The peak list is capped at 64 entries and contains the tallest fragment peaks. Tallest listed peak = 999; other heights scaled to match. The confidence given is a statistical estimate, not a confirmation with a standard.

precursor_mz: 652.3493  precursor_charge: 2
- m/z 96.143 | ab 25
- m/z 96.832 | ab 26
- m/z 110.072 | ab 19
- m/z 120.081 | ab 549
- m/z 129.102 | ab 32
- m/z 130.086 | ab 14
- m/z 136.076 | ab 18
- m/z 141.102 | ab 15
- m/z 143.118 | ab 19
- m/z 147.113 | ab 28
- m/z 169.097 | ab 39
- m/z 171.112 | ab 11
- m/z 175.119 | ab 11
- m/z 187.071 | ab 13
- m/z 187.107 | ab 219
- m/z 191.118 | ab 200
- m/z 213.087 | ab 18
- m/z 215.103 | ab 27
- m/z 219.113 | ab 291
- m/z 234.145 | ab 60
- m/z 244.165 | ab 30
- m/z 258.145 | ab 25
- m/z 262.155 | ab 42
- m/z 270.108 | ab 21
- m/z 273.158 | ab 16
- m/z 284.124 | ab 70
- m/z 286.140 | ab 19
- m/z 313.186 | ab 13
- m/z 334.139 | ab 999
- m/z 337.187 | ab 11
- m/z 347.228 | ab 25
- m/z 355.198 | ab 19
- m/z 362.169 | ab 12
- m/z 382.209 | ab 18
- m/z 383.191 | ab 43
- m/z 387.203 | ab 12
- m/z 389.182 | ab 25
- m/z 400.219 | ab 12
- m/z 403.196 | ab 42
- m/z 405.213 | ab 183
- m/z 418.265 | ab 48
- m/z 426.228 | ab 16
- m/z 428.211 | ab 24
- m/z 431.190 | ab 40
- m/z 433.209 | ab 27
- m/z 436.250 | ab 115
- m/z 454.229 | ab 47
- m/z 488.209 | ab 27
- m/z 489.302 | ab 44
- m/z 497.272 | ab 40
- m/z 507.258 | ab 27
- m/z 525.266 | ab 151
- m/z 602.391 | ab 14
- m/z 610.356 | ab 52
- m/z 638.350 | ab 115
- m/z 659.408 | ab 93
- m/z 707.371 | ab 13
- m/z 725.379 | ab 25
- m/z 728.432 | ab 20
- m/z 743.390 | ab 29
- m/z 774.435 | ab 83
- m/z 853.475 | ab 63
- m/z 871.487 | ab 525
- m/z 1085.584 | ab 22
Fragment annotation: 334.139 (b3); 120.081 (F immonium); 871.487 (y9); 219.113 (b2); 187.107 (int DV-CO); 191.118 (a2); 405.213 (a4); 525.266 (int PN(deam)GLAA); 436.250 (y9++); 659.408 (y7); 774.435 (y8); 853.475 (y9-H2O); 234.145 (y2); 418.265 (y4); 454.229 (int PN(deam)GLA); 489.302 (y5); 383.191 (int ADVP); 129.102 (y1-H2O); 147.113 (y1); 433.209 (b4); 215.103 (int DV); 347.228 (y3); 1085.584 (y11); 270.108 (int PN(deam)G); 143.118 (int GL-CO); 286.140 (int ADV); 213.087 (int PN(deam)); 130.086 (y1-NH3); 602.391 (y6); 187.071 (int AD); 313.186 (int GLAA); 171.112 (int GL)
Best match: FADVPN(deam)GLAAISK
Probability: 0.70
Could also be: FADVPN(deam)GLAALSK 0.30
The sequence fits with Ile and with Leu.

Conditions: Digestion was done with trypsin. The instrument in this experiment was Q Exactive; ions were fragmented by HCD.